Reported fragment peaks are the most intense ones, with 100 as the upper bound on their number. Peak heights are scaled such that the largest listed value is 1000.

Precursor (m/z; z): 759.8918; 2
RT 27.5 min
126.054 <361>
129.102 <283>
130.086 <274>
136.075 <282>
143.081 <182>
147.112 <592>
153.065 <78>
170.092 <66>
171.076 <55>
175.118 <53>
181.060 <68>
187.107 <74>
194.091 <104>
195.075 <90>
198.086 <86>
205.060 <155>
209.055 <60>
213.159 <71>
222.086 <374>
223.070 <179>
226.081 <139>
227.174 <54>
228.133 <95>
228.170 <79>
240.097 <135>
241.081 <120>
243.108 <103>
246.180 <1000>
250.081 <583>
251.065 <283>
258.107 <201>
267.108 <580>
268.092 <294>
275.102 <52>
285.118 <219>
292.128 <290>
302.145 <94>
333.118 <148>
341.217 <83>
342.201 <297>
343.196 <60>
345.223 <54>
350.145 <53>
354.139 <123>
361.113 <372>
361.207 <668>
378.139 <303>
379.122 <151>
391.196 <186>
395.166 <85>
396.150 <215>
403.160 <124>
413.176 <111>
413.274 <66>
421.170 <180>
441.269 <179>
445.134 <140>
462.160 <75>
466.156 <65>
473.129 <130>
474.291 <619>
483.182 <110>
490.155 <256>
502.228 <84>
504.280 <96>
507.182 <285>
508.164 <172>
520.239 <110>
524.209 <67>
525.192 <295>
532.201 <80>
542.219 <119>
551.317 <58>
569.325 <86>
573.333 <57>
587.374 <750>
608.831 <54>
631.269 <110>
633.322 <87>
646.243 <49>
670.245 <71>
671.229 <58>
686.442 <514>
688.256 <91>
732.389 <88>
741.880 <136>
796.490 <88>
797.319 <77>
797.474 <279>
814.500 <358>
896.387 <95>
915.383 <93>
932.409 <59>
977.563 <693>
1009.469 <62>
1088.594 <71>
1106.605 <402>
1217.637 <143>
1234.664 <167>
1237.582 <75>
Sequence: [Acetyl]-QNQEYQVLLDVK
Estimated confidence: weak, 45%
Precursor neutral mass: 1517.769 Da
Annotated peaks:
y1-H2O 129.102
y1-NH3 130.086
imm(Y) 136.075
a1 143.081
y1 147.112
b1 171.076
int. VL 213.159
int. LL 227.174
int. QV 228.133
y2-H2O 228.170
int. QE-H2O 240.097
int. NQ 243.108
y2 246.180
int. QE 258.107
b2-H2O 267.108
b2-NH3 268.092
b2 285.118
int. YQ 292.128
int. QVL 341.217
int. LLD 342.201
y3-H2O 343.196
y3 361.207
int. YQV 391.196
b3-H2O 395.166
b3-NH3 396.150
int. QEY-H2O 403.160
b3 413.176
int. QEY 421.170
int. VLLD 441.269
y4 474.291
int. YQVL 504.280
int. EYQV 520.239
b4-H2O 524.209
b4-NH3 525.192
b4 542.219
y5 587.374
y10-H2O++ 608.831
y6 686.442
b5-NH3 688.256
y7-H2O 796.490
y7-NH3 797.474
y7 814.500
b7-NH3 915.383
b7 932.409
y8 977.563
y9-H2O 1088.594
y9 1106.605
y10-NH3 1217.637
y10 1234.664

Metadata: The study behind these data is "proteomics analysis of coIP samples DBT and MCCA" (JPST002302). Sample source (organism): Mus musculus. Experimental condition: genotype: wild type; treatment: anti-MCCA antibody pull-down. The digest was prepared with trypsin. Acquired on Q Exactive with HCD.